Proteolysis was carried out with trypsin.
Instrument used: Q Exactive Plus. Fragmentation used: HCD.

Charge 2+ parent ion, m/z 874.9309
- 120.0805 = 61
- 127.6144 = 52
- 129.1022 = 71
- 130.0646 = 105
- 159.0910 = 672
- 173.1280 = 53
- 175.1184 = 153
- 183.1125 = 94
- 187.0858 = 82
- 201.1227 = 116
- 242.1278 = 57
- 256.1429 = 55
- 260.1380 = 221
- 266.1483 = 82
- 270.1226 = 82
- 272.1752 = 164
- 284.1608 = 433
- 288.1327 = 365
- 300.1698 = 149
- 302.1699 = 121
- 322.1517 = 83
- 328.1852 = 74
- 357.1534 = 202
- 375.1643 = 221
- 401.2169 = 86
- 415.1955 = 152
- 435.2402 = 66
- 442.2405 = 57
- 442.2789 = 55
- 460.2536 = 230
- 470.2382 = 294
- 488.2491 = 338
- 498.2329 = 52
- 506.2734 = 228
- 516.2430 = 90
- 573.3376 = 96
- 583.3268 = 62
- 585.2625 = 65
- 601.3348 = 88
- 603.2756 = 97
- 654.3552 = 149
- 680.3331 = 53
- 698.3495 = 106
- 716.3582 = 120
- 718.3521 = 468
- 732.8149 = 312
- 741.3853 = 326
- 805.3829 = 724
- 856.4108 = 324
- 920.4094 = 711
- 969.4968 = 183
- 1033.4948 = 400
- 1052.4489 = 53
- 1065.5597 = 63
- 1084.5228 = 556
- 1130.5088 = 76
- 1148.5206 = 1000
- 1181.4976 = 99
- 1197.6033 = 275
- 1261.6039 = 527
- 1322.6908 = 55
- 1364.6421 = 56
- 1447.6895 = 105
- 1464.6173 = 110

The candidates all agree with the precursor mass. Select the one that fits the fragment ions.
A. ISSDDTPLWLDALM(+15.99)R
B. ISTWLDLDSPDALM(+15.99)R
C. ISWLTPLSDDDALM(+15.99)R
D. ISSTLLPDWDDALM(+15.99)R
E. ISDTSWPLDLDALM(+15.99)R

ISTWLDLDSPDALM(+15.99)R, choice B.

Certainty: very high, 99%
Marked peaks: 159.0910 imm. W, 173.1280 a2, 175.1184 y1, 183.1125 b2-H2O, 201.1227 b2, 260.1380 internal-TW-CO, 270.1226 internal-TW-H2O, 272.1752 internal-WL-CO, 284.1608 b3-H2O, 288.1327 internal-TW, 300.1698 internal-WL, 302.1699 b3, 322.1517 y2, 357.1534 internal-STW-H2O, 375.1643 internal-STW, 401.2169 internal-TWL, 415.1955 internal-WLD, 435.2402 y3, 442.2789 y4-CH4SO, 460.2536 a4, 470.2382 b4-H2O, 488.2491 b4, 506.2734 y4, 516.2430 internal-TWLD, 573.3376 a5, 583.3268 b5-H2O, 601.3348 b5, 654.3552 y6-CH4SO, 698.3495 b6-H2O, 716.3582 b6, 718.3521 y6, 741.3853 y7-CH4SO, 805.3829 y7, 856.4108 y8-CH4SO, 920.4094 y8, 969.4968 y9-CH4SO, 1033.4948 y9, 1084.5228 y10-CH4SO, 1130.5088 y10-H2O, 1148.5206 y10, 1197.6033 y11-CH4SO, 1261.6039 y11, 1447.6895 y12